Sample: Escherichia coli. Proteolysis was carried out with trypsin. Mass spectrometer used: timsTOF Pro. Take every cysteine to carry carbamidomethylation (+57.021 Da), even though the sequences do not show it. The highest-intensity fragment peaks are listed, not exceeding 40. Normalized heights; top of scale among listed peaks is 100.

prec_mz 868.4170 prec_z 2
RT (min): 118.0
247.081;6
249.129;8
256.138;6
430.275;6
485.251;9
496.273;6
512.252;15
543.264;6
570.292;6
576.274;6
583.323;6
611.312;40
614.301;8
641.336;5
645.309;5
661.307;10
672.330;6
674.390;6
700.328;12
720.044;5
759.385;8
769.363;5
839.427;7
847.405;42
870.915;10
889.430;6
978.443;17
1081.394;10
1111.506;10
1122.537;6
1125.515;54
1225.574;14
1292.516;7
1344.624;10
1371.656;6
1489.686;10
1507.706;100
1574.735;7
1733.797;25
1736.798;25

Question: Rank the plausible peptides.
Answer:
#1 LDPWVFMFSAGYRF	99%

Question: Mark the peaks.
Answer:
y3	485.25
y6	700.33
y7	847.41
y8	978.44
y9	1125.52
y12	1507.71
b4	512.25
b5	611.31
b7	889.43
y12-H2O	1489.69
a5	583.32

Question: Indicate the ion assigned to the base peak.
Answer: The annotation at m/z 1507.706 is y12, which stands for the last 12 residues (PWVFMFSAGYRF), charge 1+.

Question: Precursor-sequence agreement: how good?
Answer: Theoretical m/z = 868.4187, thus error = -2.0 ppm.

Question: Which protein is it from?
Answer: Outer membrane protein W (ompW, P0A915), residues 199 to 212.

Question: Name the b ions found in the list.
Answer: b4, b5 and b7.